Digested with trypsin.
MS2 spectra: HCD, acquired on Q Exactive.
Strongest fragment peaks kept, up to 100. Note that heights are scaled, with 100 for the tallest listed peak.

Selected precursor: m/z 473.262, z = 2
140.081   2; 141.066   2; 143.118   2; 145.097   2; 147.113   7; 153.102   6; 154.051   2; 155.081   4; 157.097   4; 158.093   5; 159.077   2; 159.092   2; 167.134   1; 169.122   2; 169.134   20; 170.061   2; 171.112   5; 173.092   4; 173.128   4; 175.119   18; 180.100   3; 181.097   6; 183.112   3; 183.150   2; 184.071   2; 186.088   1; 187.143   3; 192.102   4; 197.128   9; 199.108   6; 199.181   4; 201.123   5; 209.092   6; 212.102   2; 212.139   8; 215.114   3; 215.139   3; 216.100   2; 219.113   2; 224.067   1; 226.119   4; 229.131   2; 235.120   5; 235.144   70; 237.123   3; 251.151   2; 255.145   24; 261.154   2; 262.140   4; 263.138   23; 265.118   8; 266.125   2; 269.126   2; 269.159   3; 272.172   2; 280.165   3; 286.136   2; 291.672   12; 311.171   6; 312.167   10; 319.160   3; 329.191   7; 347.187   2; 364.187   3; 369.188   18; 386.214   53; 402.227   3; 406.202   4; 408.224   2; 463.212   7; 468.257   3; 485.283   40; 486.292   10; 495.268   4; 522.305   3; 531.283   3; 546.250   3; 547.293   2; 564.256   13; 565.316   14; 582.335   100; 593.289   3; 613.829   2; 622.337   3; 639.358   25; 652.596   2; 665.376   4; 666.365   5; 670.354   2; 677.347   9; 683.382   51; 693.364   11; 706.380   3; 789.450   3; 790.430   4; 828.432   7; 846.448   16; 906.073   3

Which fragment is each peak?
y1 = 175.119; y2 = 272.172; y3 = 329.191; y4 = 386.214; y5 = 485.283; y6 = 582.335; y6(2+) = 291.672; y7 = 683.382; y8 = 846.448; b2 = 263.138; b3 = 364.187; y1-NH3 = 158.093; y2-NH3 = 255.145; y3-NH3 = 312.167; y4-NH3 = 369.188; y5-NH3 = 468.257; y7-H2O = 665.376; y8-H2O = 828.432; a2 = 235.144; int(GP) = 155.081; int(VG) = 157.097; int(PV-CO) = 169.134; int(TP-CO) = 171.112; int(TP-H2O) = 181.097; int(PV) = 197.128; int(TP) = 199.108; int(GGP) = 212.102; int(YT-CO) = 237.123; int(YT) = 265.118; int(PVGG) = 311.171; int(PVGGP) = 408.224

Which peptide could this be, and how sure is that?
VYTPVGGPR
Certainty: 0.99

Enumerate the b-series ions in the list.
b2 and b3.